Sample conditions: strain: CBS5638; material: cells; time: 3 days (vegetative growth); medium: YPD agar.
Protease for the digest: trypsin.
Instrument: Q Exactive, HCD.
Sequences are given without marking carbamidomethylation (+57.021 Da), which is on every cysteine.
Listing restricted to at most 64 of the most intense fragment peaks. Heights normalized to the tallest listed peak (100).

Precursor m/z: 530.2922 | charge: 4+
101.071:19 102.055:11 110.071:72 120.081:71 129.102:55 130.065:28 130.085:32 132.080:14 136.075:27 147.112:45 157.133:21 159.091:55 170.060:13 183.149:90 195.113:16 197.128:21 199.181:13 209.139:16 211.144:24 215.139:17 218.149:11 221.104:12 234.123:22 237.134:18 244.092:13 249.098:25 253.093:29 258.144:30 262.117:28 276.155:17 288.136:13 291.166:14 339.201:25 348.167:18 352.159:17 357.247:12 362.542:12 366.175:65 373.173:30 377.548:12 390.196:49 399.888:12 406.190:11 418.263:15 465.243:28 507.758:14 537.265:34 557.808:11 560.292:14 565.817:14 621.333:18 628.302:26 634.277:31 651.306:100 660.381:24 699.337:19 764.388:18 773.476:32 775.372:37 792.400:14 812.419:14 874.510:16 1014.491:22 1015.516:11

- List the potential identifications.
  IDHVYFKPIQLINFNEK
How sure: 0.99

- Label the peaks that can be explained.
  y5 = 651.306, internal PI-CO = 183.149, H immonium = 110.071, F immonium = 120.081, b3 = 366.175, y1-H2O = 129.102, y3 = 390.196, y1 = 147.112, b6 = 775.372, y4 = 537.265, y1-NH3 = 130.085, y5-NH3 = 634.277, y2-H2O = 258.144, y3-NH3 = 373.173, internal DH = 253.093, b4 = 465.243, internal NF = 262.117, y2-NH3++ = 130.065, Y immonium = 136.075, b5 = 628.302, internal PIQ = 339.201, internal PI = 211.144, internal NF-CO = 234.123, Q immonium = 101.071, y6 = 764.388, internal HV = 237.134, b10++ = 621.333, b3-H2O = 348.167, internal DHV = 352.159, y2 = 276.155, internal HV-CO = 209.139, internal NE = 244.092, E immonium = 102.055
Probably co-isolated: QHVNVVVIGHVDSGK (3+), giving y3 = 291.166, y4 = 406.190, y7 = 699.337, y8 = 812.419